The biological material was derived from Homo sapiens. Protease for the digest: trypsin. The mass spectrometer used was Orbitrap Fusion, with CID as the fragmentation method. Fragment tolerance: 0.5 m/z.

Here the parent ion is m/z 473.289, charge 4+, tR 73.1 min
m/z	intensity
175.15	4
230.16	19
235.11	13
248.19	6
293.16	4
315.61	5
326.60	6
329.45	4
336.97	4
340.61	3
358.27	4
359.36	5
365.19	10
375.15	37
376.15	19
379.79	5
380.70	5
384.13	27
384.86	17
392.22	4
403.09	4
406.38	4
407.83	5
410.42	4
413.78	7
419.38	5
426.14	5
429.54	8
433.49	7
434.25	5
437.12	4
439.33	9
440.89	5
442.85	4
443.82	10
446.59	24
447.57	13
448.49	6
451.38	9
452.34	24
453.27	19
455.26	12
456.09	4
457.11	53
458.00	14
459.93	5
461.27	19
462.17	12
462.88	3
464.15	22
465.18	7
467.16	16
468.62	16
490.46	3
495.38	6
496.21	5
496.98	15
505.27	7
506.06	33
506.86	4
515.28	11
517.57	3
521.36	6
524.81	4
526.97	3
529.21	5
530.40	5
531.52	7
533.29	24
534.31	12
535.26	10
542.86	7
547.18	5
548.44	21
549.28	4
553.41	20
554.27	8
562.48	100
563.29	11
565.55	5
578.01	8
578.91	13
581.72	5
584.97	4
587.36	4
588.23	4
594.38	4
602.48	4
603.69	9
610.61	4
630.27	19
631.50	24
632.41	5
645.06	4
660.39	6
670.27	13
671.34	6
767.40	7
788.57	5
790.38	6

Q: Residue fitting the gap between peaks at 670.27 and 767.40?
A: Measured gap 97.13 versus residue mass 97.05: a match to proline (P).

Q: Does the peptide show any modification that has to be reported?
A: Yes, it has a TMT 6/10/11-plex tag on the N-terminus and a TMT 6/10/11-plex tag on K2.

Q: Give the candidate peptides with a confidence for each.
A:
  [TMT6plex]-AK[TMT6plex]APPSLPHSASLR, probability 99%

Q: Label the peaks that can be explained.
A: [(562.48, "b7++"), (375.15, "y3+"), (506.06, "b6++ or b11+++"), (384.13, "y7++"), (533.29, "y5+"), (670.27, "y6+"), (515.28, "y5-H2O+"), (365.19, "b3++"), (767.40, "y7+"), (671.34, "y6+ 13C"), (175.15, "y1+")]

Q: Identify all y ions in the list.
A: y1, y3, y5, y6 and y7.